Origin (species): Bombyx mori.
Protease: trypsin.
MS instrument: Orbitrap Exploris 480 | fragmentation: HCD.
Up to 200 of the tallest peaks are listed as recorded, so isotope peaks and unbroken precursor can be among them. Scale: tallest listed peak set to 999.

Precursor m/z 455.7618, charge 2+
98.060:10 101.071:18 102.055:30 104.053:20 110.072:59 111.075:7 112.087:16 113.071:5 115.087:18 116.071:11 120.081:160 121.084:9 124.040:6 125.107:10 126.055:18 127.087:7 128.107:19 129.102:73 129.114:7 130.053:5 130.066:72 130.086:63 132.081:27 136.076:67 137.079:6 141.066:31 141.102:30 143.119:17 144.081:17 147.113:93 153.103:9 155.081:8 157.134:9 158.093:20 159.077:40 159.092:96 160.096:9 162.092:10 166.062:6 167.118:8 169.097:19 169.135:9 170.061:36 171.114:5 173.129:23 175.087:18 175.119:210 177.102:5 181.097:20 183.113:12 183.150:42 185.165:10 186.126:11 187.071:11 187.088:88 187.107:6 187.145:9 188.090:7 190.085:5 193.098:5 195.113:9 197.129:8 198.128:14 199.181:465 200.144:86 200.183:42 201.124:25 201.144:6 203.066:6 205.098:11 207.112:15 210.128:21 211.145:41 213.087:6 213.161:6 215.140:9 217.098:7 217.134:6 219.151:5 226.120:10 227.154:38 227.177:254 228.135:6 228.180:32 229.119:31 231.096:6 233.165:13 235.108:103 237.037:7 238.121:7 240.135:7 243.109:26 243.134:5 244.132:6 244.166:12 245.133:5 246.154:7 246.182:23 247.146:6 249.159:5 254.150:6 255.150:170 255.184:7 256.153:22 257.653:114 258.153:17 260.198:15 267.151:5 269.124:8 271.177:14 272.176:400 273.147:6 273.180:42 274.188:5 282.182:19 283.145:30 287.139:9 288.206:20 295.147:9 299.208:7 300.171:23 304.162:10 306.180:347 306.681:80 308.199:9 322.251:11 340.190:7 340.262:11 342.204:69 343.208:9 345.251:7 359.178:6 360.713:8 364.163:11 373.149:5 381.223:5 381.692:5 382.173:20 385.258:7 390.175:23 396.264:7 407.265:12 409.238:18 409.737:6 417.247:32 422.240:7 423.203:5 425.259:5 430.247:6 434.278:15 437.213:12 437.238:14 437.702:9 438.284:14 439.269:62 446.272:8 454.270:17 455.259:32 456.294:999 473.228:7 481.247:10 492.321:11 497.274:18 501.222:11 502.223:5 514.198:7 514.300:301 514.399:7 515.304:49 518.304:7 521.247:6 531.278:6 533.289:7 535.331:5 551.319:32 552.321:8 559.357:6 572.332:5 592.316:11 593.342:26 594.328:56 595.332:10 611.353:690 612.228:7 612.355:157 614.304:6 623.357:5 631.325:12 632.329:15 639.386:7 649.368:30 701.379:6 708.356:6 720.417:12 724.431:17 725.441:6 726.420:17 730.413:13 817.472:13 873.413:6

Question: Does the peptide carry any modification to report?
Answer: No, there is none to report.

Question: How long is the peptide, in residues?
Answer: Residues: 7.

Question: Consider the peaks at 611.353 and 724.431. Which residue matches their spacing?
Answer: The interval measures 113.078 and matches leucine or isoleucine (L/I), residue mass 113.084.

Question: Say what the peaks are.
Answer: y1 +R = 175.119 | y2 +E = 304.162 | y3 +L = 417.247 | y4 +P = 514.300 | y4^2+ = 257.653 | y5 +P = 611.353 | y5^2+ = 306.180 | y6 +I = 724.431 | b2 +WI = 300.171 | y1-17 = 158.093 | y2-17 = 287.139 | y4-17 = 497.274 | y5-18 = 593.342 | y5-17 = 594.328 | a2 = 272.176 | int PP-28 = 167.118 | int IP-28 = 183.150 | int PP = 195.113 | int IP = 211.145 | int LE-28 = 215.140 | int LE = 243.134 | int IPP = 308.199 | int PLE = 340.190 | int PPLE = 437.238 | imm(E) = 102.055 | imm(R-17) = 112.087 | imm(R) = 129.114 | imm(W) = 159.092 | imm(W) isotope = 160.096 | y4^2+ isotope = 258.153 | a2 isotope = 273.180 | y5^2+ isotope = 306.681 | y4 isotope = 515.304 | y5-17 isotope = 595.332 | y5 isotope = 612.355 | y6 isotope = 725.441

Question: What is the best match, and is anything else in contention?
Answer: WIPPLER (confidence 0.99)
Probable co-eluting peptide: GESFFVVK, 2+, precursor 456.75. Ions: y1 = 147.113 | b2 = 187.071 | y2 = 246.182 | y3 = 345.251 | y4 = 492.321 | y5 = 639.386 | y6 = 726.420